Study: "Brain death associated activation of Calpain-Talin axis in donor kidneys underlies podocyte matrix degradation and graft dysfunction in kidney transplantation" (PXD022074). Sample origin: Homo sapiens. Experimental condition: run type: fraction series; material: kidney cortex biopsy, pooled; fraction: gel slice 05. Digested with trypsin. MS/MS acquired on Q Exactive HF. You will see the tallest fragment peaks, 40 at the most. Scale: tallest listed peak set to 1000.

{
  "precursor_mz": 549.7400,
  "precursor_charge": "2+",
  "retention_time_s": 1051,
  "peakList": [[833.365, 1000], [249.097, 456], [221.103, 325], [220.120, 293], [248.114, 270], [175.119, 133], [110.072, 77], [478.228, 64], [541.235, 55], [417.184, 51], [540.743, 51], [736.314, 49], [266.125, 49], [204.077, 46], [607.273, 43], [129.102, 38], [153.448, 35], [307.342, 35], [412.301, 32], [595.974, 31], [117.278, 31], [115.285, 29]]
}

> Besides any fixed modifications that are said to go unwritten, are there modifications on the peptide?
No, nothing to report.

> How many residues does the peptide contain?
9 residues long.

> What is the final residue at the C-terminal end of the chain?
That is arginine (R).

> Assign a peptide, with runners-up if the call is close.
1. QHPEESSER | probable

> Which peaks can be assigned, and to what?
833.365 (y7), 249.097 (b2-NH3), 248.114 (b2-H2O), 175.119 (y1), 110.072 (imm(H)), 478.228 (y4), 541.235 (precursor-NH3^2), 417.184 (y7^2), 540.743 (precursor-H2O^2), 736.314 (y6), 266.125 (b2), 607.273 (y5)

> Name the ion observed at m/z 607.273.
You are looking at y5 at m/z 607.273, which corresponds to the last 5 residues (ESSER), charge 1+.